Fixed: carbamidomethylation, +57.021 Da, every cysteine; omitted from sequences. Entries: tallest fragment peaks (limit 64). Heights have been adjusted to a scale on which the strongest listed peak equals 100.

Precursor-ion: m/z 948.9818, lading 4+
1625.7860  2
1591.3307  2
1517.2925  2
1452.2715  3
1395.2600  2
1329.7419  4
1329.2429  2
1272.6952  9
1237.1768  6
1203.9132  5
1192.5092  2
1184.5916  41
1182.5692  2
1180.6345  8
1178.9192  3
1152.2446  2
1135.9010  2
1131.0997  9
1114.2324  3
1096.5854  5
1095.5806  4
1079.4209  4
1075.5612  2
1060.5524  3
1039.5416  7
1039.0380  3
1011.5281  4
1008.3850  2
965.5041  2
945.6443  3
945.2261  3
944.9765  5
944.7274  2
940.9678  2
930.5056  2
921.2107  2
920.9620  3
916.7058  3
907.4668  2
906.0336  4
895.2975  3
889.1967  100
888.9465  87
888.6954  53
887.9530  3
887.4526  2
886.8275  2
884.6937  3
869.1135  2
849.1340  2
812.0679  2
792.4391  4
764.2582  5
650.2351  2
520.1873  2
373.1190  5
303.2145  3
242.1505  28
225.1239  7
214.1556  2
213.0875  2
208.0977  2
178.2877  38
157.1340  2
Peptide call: LQPDCFEDMIALVALFRPGPLQSGMVDNFIDRK (0.99)
Chemical formula: C169H266N44O49S3; Monoisotopic mass: 3791.8837 Da; Precursor error: +3.8 ppm; Explained intensity: 78%; Bonds covered: 17 of 32; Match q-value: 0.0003; Source protein: DNA polymerase III subunit alpha (dnaE, Q8X8X5); Observed mass: 3791.898 Da; Order taken from the database: L1-Q2, D4-C5, D8-M9, P18-V26, N28-D31, R32-K33
Peak labels:
ion	m/z
y(2)	303.21
y(6)	792.44
y(7)	907.47
y(16)^2	887.45
y(17)^2	965.50
y(18)^2	1039.04
y(19)^2	1095.58
y(20)^2	1131.10
y(21)^2	1180.63
y(22)^2	1237.18
y(23)^2	1272.70
y(24)^2	1329.24
y(26)^2	1452.27
y(27)^3	1011.53
y(28)^3	1060.55
y(30)^3	1152.24
y(31)^3	1184.59
y(31)^4	888.70
b(2)	242.15
b(2)-NH3	225.12
a(2)	214.16
parent-NH3^4	944.73
internal-PDC	373.12
internal-PDCF	520.19
internal-PDCFED	764.26
y(16)^2 M+1	887.95
y(31)^4 M+1	888.95
y(31)^4 M+2	889.20
parent-NH3^4 M+1	944.98
parent-NH3^4 M+2	945.23
y(18)^2 M+1	1039.54
y(24)^2 M+1	1329.74

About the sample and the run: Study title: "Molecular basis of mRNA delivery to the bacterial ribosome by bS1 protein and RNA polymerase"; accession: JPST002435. The sample under study is from Escherichia coli. Conditions of this sample: fraction: peptide SEC fraction 5. Digest: trypsin. Mass spectrometer: Orbitrap Fusion Lumos. Fragmentation method: HCD.